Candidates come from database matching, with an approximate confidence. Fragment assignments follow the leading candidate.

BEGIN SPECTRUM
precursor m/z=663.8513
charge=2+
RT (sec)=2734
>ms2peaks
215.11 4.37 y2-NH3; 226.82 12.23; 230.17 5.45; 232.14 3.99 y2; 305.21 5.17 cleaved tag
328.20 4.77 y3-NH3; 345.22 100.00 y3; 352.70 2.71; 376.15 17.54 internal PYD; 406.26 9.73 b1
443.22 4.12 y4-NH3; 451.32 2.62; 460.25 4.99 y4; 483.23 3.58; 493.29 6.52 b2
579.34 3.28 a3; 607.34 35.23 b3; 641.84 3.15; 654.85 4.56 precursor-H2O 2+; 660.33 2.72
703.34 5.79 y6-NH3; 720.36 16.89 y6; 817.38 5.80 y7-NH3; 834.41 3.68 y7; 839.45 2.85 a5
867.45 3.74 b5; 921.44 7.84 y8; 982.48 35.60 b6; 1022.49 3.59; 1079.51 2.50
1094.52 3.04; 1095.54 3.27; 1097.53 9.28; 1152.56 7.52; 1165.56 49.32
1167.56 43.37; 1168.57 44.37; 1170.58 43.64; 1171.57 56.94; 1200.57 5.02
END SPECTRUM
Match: [TMTpro]-TSNPYDLGR
Match confidence: very high, 99%
Mods: a TMTpro tag on the N-terminus; Elemental formula: C51[13C]7H92N14[15N]2O19; Precursor mass error: -1.5 ppm; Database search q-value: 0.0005; From protein: Putative amidase (Bd2708, Q6MJR1); Residues: 143-151; Organism: Bdellovibrio bacteriovorus; Order taken from the database: P4-Y5, G8-R9

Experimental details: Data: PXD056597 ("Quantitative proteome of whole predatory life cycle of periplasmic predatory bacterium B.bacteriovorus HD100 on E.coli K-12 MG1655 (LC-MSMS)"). Organism: Bdellovibrio bacteriovorus HD100. The sample: strain: HD100 and K-12 MG1655; material: cell pellet; genotype: wild type; medium: Ca/HEPES buffer. The proteins underwent trypsin digestion. Which instrument? Orbitrap Fusion Lumos.